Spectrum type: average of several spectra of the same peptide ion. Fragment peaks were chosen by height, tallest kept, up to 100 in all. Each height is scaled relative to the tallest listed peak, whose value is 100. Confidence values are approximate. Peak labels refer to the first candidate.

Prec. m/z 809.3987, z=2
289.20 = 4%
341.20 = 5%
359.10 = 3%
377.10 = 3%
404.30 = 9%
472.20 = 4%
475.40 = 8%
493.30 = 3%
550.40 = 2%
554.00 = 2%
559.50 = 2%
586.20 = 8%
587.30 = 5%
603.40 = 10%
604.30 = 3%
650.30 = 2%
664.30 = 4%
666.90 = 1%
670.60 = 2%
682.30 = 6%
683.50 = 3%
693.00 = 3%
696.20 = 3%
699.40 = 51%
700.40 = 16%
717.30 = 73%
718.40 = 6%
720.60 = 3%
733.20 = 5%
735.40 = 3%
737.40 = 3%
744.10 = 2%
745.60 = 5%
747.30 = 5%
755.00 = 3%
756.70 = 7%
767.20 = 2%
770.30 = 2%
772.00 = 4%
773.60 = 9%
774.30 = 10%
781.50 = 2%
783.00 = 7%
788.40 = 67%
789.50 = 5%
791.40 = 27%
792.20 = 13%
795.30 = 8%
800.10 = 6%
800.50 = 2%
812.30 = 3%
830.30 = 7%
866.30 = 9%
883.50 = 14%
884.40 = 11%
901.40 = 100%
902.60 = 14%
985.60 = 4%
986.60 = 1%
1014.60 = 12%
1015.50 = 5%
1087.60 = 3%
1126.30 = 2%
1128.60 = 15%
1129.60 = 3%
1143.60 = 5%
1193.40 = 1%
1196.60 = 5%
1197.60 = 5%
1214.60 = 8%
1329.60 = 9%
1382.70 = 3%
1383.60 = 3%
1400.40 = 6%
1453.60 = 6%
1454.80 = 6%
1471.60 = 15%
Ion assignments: 901.40 is y9 or b8; 717.30 is y7 or b6; 788.40 is y8; 699.40 is b6-H2O; 700.40 is b6-H2O M+1; 1471.60 is b14; 1128.60 is y11; 883.50 is y9-H2O or b8-H2O; 1014.60 is y10; 603.40 is y6; 404.30 is y4; 1329.60 is b12; 1214.60 is b11; 830.30 is b7; 1453.60 is b14-H2O; 1143.60 is b10; 1197.60 is b11-NH3; 789.50 is y8 M+1; 1015.50 is b9; 1196.60 is b11-H2O; 472.20 is b4-H2O; 289.20 is y3; 1129.60 is y11 M+1; 359.10 is b3-H2O; 812.30 is b7-H2O; 377.10 is b3; 1382.70 is b13-H2O; 770.30 is y8-H2O; 800.50 is precursor-H2O²⁺
Best candidate: ESC(+57.02)LNILANQADAAK, probability 99%
Molecular formula: C66H112N20O25S | Calculated mass: 1616.7828 Da | Matched intensity: 65% | Bond coverage: 9 of 14 | Species: Schizosaccharomyces pombe

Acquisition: Source organism: Schizosaccharomyces pombe. The data were collected using CID fragmentation. Fragments were measured at unit resolution, so match them within 0.5 m/z.